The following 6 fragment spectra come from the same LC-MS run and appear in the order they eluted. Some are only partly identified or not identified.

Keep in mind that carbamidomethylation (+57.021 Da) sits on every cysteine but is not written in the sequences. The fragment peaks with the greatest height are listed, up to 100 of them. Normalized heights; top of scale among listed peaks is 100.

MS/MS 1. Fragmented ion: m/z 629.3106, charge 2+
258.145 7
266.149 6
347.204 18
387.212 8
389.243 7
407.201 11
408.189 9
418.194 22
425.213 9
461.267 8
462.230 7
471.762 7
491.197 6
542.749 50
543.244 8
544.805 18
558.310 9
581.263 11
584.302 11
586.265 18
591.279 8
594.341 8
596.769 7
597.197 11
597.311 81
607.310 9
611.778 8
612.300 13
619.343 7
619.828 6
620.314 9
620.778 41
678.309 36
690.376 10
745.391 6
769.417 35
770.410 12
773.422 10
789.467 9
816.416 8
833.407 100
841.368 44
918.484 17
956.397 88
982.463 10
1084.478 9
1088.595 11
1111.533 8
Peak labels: y5 (607.310), y7 +PE (833.407), b4 (425.213), b9 (982.463), y2-H2O (258.145), b4-H2O (407.201), b4-NH3 (408.189), precursor-CH4SO++ (597.311)
Putative peptide: (pyro)-QQGKPEAM(ox)LEK
Confidence: 0.90
Theoretical neutral mass: 1256.6071 Da
Protein's organism: Myxococcus xanthus
Order not fixed by the main ion series: Q1-K4, P5-E6, A7-L9, E10-K11
Likely also present: AVAVEVAGGKTEK [z=2] - y6 (619.343), y7 (690.376), y9 (918.484), y11 (1088.595)

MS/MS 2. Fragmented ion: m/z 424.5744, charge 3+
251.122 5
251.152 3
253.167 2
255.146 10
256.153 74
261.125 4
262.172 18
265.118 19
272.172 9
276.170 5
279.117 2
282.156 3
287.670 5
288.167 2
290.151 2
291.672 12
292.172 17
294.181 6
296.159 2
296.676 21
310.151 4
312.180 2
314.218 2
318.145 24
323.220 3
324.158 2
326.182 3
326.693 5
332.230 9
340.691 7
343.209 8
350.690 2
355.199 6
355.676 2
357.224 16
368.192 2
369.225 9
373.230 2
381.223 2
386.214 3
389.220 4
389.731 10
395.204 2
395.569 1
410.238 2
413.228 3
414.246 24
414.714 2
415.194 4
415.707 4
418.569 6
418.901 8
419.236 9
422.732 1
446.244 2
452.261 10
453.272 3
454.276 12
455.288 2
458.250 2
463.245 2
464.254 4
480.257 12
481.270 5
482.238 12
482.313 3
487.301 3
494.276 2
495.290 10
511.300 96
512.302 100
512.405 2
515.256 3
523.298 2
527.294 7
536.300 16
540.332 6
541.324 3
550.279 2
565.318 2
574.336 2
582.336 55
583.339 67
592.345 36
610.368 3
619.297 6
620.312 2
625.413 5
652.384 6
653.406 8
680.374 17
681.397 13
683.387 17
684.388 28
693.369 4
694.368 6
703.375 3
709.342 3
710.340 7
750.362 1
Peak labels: y3 +KGK (332.230), y4 +Y (495.290), y5 +P (592.345), y5++ (296.676), y8++ +PPE (458.250), y9++ +R (536.300), b3 +SLR (357.224), b4 +P (454.276), b5++ +P (276.170), b6 +E (680.374), b6++ (340.691), b7++ +P (389.220), y3-H2O (314.218), y5-NH3++ (288.167), y6-H2O (703.375), y9-H2O++ (527.294), precursor-H2O+++ (418.569), precursor-NH3+++ (418.901), precursor-NH3+++ 13C (419.236)
Putative peptide: SLRPPEPYKGK
Confidence: 0.99
Theoretical neutral mass: 1270.7034 Da
Protein's organism: Myxococcus xanthus
Order not fixed by the main ion series: S1-L2, K9-K11

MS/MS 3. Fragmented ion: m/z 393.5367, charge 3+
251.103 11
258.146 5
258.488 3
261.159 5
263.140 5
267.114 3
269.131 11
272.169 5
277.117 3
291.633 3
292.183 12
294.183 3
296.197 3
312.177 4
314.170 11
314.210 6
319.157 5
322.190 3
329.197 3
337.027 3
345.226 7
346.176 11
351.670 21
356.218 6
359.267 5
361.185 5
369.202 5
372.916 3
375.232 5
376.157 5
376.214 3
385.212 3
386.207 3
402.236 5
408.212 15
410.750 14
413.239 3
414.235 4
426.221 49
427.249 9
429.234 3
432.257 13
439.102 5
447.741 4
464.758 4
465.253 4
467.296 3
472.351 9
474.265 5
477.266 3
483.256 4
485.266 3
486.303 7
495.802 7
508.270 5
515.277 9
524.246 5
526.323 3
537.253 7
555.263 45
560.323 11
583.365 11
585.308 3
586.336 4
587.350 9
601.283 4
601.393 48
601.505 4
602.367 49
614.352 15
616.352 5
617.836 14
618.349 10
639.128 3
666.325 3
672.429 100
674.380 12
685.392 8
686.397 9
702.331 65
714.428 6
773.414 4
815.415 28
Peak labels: y2 +HR (312.177), y3 +G (369.202), y4 +G (426.221), y5 +E (555.263), y6 +F (702.331), y6++ (351.670), y7 +L (815.415), y7++ (408.212), y8++ +L (464.758), y9++ +S (508.270), b2 +YS (251.103), b4 +LL (477.266), y5-H2O (537.253), y5-H2O++ (269.131), b3-H2O (346.176), int SLL-H2O (296.197), int SLL (314.210)
Putative peptide: YSLLFEGGHR
Confidence: 0.99
Theoretical neutral mass: 1177.5880 Da
Protein's organism: Myxococcus xanthus
Order not fixed by the main ion series: H9-R10

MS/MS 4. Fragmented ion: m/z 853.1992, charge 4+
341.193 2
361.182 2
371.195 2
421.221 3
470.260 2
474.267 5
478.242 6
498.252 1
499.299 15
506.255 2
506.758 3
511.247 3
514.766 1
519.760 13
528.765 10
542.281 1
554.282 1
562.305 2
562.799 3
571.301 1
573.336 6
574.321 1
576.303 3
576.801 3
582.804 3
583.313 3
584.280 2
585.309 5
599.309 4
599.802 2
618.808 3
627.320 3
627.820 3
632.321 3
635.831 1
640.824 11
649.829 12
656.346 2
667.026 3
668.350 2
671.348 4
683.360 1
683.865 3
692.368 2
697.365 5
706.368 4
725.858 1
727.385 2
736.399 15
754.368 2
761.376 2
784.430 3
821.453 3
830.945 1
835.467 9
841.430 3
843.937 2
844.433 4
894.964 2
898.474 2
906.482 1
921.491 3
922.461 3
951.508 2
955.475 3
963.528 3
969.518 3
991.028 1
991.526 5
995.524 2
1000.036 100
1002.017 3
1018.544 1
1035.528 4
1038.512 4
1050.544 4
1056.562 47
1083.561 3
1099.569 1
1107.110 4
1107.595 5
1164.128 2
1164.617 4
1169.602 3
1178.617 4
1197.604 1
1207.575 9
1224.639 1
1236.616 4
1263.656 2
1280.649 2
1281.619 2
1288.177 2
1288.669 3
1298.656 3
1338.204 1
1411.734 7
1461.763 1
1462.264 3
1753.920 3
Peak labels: y3 +DAR (361.182), y4 +L (474.267), y5 +V (573.336), y6 +Y (736.399), y7 +V (835.467), y8 +Q (963.528), y10 +NT (1178.617), y15++ (894.964), y16++ +L (951.508), y17++ +P (1000.036), y17+++ (667.026), y18++ +L (1056.562), y19++ +T (1107.110), y20++ +N (1164.128), y29+++ (1099.569), b5 (583.313), b8 +PFA (898.474), b9 +A (969.518), b10 +N (1083.561), b10++ (542.281), b11 +N (1197.604), b11++ (599.309), b12 +T (1298.656), b12++ (649.829), b13 +L (1411.734), b13++ (706.368), b23++ (1288.177), y17-H2O++ (991.028), y17-NH3++ (991.526), b12-H2O (1280.649), b12-NH3 (1281.619), b12-H2O++ (640.824), b13-H2O++ (697.365), b20-H2O++ (1107.595), b21-H2O++ (1164.617), a11 (1169.602), int PSR (341.193), b23++ 13C (1288.669)
Putative peptide: LEPSRPFAANNTLPLERPIDNTQVYVLDAR
Confidence: 0.99
Theoretical neutral mass: 3408.7790 Da
Protein's organism: Myxococcus xanthus
Order not fixed by the main ion series: E2-R5, P6-A8, E16-D20, N21-T22, D28-R30
Likely also present: ALADVWEHLGDPVQR [z=2] - b4 (371.195), b5 (470.260), y4 (499.299), y6 (671.348), y7 (784.430), y8 (921.491), b9 (1035.528), b11 (1207.575), y10 (1236.616)

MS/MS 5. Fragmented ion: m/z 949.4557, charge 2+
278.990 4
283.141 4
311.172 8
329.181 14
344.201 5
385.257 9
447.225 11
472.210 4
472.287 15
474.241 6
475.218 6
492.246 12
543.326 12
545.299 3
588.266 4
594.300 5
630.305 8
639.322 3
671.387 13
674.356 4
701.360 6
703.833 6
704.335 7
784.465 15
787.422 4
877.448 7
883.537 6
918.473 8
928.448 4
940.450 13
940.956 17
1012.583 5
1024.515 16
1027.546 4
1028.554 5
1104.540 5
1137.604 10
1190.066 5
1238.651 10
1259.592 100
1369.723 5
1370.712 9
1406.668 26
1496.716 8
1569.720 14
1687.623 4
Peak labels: y4 (545.299), y5 +E (674.356), y6 +L (787.422), y7 +M (918.473), y10 +PED (1259.592), y10++ (630.305), y11 +F (1406.668), y11++ (703.833), y12 +Y (1569.720), b3 +QSL (329.181), b4 +Y (492.246), b5 +F (639.322), b3-H2O (311.172), b4-H2O (474.241), b4-NH3 (475.218), precursor-H2O++ (940.450), precursor-NH3++ (940.956), y11++ 13C (704.335)
Putative peptide: QSLYFPEDMLEEIQR
Confidence: 0.99
Theoretical neutral mass: 1896.8928 Da
Protein's organism: Myxococcus xanthus
Order not fixed by the main ion series: Q1-L3, P6-D8, E12-R15

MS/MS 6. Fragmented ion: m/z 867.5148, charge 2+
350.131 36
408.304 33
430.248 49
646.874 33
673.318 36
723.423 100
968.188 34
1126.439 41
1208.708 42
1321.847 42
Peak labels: y3 +PWK (430.248), y6 +PPV (723.423), y11 (1208.708)
Putative peptide: LEGLLSLATLPPVPWK
Confidence: 0.60
Lower-ranked matches: another sequence or form (prob. 0.40)

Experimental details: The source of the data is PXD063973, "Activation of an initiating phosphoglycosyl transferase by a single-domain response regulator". The specimen is from Myxococcus xanthus DK 1622. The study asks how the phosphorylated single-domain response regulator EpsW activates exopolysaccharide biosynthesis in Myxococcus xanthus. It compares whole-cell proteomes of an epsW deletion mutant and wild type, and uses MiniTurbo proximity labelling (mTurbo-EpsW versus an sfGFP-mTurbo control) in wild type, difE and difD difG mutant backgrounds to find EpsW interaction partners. Experimental condition: strain: DK1622 background; material: cells. The proteins underwent trypsin digestion. Tandem mass spectra were obtained on Orbitrap Exploris 480 by means of HCD fragmentation.